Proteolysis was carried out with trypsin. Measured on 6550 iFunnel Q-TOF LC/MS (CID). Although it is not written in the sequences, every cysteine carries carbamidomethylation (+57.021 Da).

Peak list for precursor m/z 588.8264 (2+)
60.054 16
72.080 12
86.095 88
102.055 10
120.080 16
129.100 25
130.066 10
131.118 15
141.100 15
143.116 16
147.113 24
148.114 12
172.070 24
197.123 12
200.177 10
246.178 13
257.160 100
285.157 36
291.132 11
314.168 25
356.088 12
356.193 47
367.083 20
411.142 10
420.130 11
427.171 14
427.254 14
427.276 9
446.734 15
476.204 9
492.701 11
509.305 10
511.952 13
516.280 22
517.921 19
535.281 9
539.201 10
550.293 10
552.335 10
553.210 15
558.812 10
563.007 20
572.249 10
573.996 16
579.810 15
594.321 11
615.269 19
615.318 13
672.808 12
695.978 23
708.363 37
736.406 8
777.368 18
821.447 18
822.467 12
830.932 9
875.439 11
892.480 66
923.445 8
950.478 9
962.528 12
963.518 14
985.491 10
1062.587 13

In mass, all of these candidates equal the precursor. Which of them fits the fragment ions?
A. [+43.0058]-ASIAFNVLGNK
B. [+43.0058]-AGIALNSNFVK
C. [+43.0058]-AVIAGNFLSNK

Final answer: B, [+43.0058]-AGIALNSNFVK.

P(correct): 90%
Fragment matches: 257.160 (a3), 86.095 (immonium L/I), 892.480 (y8), 356.193 (b4), 708.363 (y6), 285.157 (b3), 129.100 (y1-H2O), 172.070 (b2), 147.113 (y1), 821.447 (y7), 120.080 (immonium F), 579.810 (parent-H2O^2), 246.178 (y2), 1062.587 (y10), 72.080 (immonium V), 594.321 (y5)